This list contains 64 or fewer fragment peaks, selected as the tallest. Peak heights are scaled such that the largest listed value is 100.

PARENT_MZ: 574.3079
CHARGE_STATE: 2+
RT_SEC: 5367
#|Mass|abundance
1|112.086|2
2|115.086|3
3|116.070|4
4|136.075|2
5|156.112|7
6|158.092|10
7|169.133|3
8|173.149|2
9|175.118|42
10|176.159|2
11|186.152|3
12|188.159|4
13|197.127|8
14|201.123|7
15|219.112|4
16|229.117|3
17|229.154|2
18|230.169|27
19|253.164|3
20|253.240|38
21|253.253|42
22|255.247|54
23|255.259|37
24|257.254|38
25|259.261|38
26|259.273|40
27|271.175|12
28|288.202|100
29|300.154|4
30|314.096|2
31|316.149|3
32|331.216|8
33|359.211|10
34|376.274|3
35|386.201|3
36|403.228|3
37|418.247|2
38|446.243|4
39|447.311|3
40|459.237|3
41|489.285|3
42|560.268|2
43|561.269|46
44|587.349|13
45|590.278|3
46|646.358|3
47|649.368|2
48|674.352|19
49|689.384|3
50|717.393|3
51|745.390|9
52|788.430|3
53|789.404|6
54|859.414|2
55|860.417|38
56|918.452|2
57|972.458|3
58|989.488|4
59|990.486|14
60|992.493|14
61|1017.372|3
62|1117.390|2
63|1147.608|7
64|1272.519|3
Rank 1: [TMT6plex]-ESDLADLR
Chance of being right: 0.99
Close rivals: -
Error: -6.2 ppm; Share of listed intensity explained: 49%; Bonds covered: 7 of 7; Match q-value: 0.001; Neutral mass: 1146.601 Da
Fragment assignments: 288.202 = y(2) | 561.269 = b(3) | 175.118 = y(1) | 860.417 = b(6) | 230.169 = tag ion | 674.352 = b(4) | 587.349 = y(5) | 271.175 = y(2)-NH3 | 359.211 = b(1) | 158.092 = y(1)-NH3 | 745.390 = b(5) | 331.216 = a(1) | 1147.608 = p | 201.123 = internal-DL-CO | 789.404 = y(7) | 446.243 = b(2) | 300.154 = internal-DLA | 386.201 = y(3)-NH3 | 316.149 = internal-SDL | 717.393 = a(5) | 229.117 = internal-DL | 646.358 = a(4) | 403.228 = y(3) | 418.247 = a(2) | 112.086 = immonium R-NH3

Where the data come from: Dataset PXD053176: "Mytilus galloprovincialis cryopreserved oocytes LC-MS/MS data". The sample under study is from Mytilus galloprovincialis. Sample conditions: material: oocytes; multiplexed conditions: seawater control, DMSO 1.5 M, ethylene glycol 1.5 M, each cryoprotectant with flash freezing or monitored slow freezing; fraction: 1. The sample was digested using trypsin. Instrument | LTQ Orbitrap Elite.